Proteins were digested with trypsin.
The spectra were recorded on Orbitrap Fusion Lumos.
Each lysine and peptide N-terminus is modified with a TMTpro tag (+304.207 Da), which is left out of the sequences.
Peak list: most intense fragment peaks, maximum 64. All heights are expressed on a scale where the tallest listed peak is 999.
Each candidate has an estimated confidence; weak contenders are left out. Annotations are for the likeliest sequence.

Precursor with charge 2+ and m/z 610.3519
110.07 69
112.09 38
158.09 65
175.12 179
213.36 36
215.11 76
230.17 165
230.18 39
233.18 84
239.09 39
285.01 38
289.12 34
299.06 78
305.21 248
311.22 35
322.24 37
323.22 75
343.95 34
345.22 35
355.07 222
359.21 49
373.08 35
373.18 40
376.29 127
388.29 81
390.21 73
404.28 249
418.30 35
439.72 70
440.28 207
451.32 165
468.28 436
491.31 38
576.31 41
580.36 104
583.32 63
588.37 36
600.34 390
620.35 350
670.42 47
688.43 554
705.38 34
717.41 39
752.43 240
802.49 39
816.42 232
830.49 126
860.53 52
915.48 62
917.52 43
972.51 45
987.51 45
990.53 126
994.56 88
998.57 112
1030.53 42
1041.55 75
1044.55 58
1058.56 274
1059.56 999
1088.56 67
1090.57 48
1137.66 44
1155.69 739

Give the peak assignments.
175.12,y(1)
390.21,y(4)
600.34,y(6)
816.42,y(8)
404.28,b(1)
491.31,b(2)
620.35,b(3)
717.41,b(4)
830.49,b(5)
917.52,b(6)
158.09,y(1)-17
215.11,y(2)-17
373.18,y(4)-17
583.32,y(6)-17
376.29,a(1)
802.49,a(5)
112.09,Imm-R-17
305.21,cleaved tag

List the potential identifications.
1. VSEPISAGR | confident

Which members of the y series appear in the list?
y1, y4, y6 and y8.

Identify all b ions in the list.
b1, b2, b3, b4, b5 and b6.